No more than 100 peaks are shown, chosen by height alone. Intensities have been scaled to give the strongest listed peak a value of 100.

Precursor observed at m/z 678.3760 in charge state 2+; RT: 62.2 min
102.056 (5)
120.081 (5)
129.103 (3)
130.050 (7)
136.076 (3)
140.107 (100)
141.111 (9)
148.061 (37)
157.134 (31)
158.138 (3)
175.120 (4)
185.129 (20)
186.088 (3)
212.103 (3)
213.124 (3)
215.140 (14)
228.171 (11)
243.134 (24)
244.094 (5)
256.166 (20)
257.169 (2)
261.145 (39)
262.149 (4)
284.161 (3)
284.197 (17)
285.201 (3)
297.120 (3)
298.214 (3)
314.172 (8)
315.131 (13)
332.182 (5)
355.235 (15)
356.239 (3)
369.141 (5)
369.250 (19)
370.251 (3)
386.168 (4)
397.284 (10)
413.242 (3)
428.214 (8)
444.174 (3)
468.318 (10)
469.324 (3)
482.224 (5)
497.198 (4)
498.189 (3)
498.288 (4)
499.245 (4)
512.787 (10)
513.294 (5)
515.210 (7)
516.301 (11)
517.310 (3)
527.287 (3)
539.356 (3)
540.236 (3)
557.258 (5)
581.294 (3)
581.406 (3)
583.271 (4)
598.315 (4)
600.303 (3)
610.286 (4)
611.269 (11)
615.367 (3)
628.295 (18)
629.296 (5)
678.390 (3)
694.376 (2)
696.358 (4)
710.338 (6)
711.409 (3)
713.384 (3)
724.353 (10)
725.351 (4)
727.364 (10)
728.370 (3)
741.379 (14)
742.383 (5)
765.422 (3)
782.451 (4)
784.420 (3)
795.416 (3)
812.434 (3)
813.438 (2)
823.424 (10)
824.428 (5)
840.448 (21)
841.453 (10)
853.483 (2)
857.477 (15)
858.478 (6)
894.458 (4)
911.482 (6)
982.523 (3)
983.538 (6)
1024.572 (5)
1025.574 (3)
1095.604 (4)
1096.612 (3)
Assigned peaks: 148.061 y(1) +E, 261.145 y(2) +L, 332.182 y(3) +A, 516.301 y(4) +K[+56.0262], 615.367 y(5) +V, 243.134 b(2) +IE, 314.172 b(3) +A, 428.214 b(4) +N, 557.258 b(5) +E, 628.295 b(6) +A, 741.379 b(7) +L, 840.448 b(8) +V, 1024.572 b(9) +K[+56.0262], 512.787 b(9)^2+, 1095.604 b(10) +A, 130.050 y(1)-H2O, 498.288 y(4)-H2O, 540.236 b(5)-NH3, 610.286 b(6)-H2O, 611.269 b(6)-NH3, 724.353 b(7)-NH3, 823.424 b(8)-NH3, 215.140 a(2), 600.303 a(6), 713.384 a(7), 284.197 internal ALV, 297.120 internal EAN-H2O, 315.131 internal EAN, 355.235 internal VK[+56.0262]A, 369.250 internal K[+56.0262]AL, 386.168 internal ANEA, 397.284 internal LVK[+56.0262], 413.242 internal EALV, 444.174 internal EANE, 468.318 internal ALVK[+56.0262], 102.056 immonium E, 262.149 y(2) M+1, 285.201 internal ALV M+1, 356.239 internal VK[+56.0262]A M+1, 370.251 internal K[+56.0262]AL M+1, 469.324 internal ALVK[+56.0262] M+1, 513.294 b(9)^2+ M+1, 629.296 b(6) M+1, 725.351 b(7)-NH3 M+1, 742.383 b(7) M+1, 824.428 b(8)-NH3 M+1, 841.453 b(8) M+1, 1025.574 b(9) M+1, 1096.612 b(10) M+1
Candidate peptides: {"IEANEALVK[+56.0262]ALE": "very likely, 90%"}
PTMs: propionylation on K9
Monoisotopic mass: 1354.7344 Da
Mass error: +2.2 ppm
Intensity explained: 54%
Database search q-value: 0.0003
Species: Homo sapiens
Order not shown by the fragments: I1-E2

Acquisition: Species of origin: Homo sapiens. Sample conditions: strain: U2OS; material: cells (histone gel bands from total extract). Protease used: trypsin. MS/MS on Q Exactive HF, fragmentation by HCD.